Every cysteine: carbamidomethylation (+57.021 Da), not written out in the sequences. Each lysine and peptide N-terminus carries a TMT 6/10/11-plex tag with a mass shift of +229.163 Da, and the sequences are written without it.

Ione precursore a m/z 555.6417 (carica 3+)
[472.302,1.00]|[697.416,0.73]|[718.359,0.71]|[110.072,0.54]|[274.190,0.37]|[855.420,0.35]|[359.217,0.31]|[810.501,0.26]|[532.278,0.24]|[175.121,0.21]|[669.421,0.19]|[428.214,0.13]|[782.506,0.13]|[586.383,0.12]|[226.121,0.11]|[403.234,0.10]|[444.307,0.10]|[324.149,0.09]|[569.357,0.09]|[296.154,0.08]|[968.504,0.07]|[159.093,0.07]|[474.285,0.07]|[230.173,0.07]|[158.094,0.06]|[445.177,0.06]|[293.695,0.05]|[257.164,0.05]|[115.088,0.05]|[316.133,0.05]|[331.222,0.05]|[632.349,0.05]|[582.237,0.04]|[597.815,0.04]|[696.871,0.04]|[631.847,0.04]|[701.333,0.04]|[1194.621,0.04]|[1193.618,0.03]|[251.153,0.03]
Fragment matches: 175.121: y1+; 274.190: y2+; 403.234: y3+; 532.278: y4+; 718.359: y5+; 855.420: y6+; 428.214: y6++; 968.504: y7+; 1193.618: y9+; 359.217: b1+; 472.302: b2+; 569.357: b3+; 697.416: b4+; 810.501: b5+; 474.285: b6++; 631.847: b8++; 158.094: y1-NH3+; 257.164: y2-NH3+; 701.333: y5-NH3+; 331.222: a1+; 444.307: a2+; 669.421: a4+; 782.506: a5+; 226.121: PQ internal; 251.153: IH internal; 296.154: HW-CO internal; 316.133: WE internal; 324.149: HW internal; 445.177: WEE internal; 582.237: HWEE internal; 110.072: H immonium; 159.093: W immonium; 230.173: intact tag; 632.349: b8++ M+1; 1194.621: y9+ M+1
Assignment: ELPQIHWEEVR, 99%
Modifications: only the fixed ones; Monoisotopic mass: 1663.8885 Da; Mass error: +8.9 ppm; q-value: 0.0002; Observed mass: 1663.903 Da

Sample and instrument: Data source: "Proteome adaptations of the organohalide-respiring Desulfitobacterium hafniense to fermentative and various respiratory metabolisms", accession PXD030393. Origin (species): Desulfitobacterium hafniense DCB-2. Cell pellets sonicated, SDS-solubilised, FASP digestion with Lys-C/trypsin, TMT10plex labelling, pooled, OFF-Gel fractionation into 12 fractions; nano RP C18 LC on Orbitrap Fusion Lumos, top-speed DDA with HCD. Cleavage enzyme: trypsin. The peptide ions were fragmented by HCD; the mass spectrometer was Orbitrap Fusion Lumos.